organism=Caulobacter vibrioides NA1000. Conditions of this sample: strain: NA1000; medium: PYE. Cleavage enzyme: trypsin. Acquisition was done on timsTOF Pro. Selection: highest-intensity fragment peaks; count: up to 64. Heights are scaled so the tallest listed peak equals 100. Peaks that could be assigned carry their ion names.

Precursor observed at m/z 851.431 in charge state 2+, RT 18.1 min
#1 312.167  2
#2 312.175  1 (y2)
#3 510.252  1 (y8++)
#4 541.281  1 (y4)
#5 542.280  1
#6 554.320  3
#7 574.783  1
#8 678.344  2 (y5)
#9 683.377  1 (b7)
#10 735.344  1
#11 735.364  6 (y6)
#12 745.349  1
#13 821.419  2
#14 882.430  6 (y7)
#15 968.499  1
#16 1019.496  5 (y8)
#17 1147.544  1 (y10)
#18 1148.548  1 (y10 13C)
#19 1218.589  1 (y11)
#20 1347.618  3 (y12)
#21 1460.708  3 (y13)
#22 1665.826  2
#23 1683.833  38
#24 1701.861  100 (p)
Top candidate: QLLEAGAHFGHQTHR
Match confidence: 99%
Monoisotopic mass: 1700.8495 Da | Explained intensity: 72% | Backbone bonds with an ion: 10 of 14 | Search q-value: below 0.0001 | Protein: Small ribosomal subunit protein uS2 (rpsB, B8GWS3) | Protein's organism: Caulobacter vibrioides | Neutral mass: 1700.847 Da